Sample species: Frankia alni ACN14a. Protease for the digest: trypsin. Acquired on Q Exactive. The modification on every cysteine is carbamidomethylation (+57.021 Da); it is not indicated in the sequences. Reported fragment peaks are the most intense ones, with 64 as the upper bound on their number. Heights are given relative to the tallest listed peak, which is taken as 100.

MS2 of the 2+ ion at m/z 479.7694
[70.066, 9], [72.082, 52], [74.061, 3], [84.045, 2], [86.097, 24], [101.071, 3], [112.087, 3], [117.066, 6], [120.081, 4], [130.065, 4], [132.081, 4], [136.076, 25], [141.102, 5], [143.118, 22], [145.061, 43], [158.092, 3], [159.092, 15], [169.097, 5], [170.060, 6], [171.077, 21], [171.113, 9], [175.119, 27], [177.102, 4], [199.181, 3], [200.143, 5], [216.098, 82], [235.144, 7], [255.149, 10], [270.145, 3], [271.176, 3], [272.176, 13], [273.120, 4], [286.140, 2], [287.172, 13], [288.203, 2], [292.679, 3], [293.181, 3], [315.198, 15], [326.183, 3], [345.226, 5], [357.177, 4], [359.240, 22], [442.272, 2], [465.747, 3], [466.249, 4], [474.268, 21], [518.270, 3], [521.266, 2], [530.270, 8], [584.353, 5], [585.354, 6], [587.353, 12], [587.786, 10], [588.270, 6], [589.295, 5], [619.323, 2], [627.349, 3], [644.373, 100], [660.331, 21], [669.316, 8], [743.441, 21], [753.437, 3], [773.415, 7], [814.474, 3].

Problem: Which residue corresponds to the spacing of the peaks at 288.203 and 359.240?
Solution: The separation is 71.037, consistent with alanine (A) at residue mass 71.037.

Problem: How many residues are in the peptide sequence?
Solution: Residue count: 10.

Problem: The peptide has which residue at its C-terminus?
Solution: R = arginine.

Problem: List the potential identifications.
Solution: SGAVGLDALR
Match probability: 99%

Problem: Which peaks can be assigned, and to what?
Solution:
y1	175.119
y2	288.203
y3	359.240
y4	474.268
y5	587.353
y6	644.373
y7	743.441
y8	814.474
b2	145.061
b3	216.098
y1-17	158.092
y2-17	271.176
y6-17	627.349
a2	117.066
AV-28 internal	143.118
AV internal	171.113
GLD internal	286.140
GLDA internal	357.177
Imm-V	72.082
Imm-L/I	86.097
Imm-R-17	112.087